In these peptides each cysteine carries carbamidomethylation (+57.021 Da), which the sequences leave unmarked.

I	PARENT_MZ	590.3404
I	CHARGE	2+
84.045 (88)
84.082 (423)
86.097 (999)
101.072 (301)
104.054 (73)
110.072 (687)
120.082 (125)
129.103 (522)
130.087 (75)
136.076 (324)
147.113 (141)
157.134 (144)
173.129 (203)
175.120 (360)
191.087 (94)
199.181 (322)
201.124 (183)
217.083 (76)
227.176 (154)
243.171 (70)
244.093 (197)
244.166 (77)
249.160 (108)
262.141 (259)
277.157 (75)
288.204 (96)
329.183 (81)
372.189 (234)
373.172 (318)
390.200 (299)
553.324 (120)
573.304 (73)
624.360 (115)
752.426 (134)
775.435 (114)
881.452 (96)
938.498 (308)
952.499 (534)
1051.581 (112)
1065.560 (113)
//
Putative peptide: KLYTESLIGR, probability 90%
PTMs: none; Molecular formula: C53H90N14O16; Calculated monoisotopic mass: 1178.6659 Da; Cleavages seen: 4 of 9; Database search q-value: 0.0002; Protein: Multifunctional 2-oxoglutarate metabolism enzyme (kgd, A0ABY3YYC2); Species: Streptomyces rimosus; Precursor neutral mass: 1178.666 Da; Stretches of unproven order: T4-G9
Peaks accounted for:
175.120 → y1
775.435 → y7
938.498 → y8
1051.581 → y9
329.183 → y6-NH3²⁺
84.045 → imm(E-H2O)
84.082 → imm(K-NH3)
86.097 → imm(L/I)
136.076 → imm(Y)

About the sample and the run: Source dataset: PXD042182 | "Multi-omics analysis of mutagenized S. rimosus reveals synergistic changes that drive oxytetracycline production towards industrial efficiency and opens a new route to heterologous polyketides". The sample was prepared from Streptomyces rimosus subsp. rimosus. Glass-bead lysis in ammonium bicarbonate, trifluoroethanol, DTT/iodoacetamide, trypsin digestion, SepPak cleanup; nanoLC C18 67 min gradient on Q Exactive Plus, data-dependent top 10 HCD; MaxQuant label-free quantification. Sample conditions: material: cells. Protease for the digest: trypsin. Fragment peaks have been charge-reduced to 1+ wherever their charge could be determined.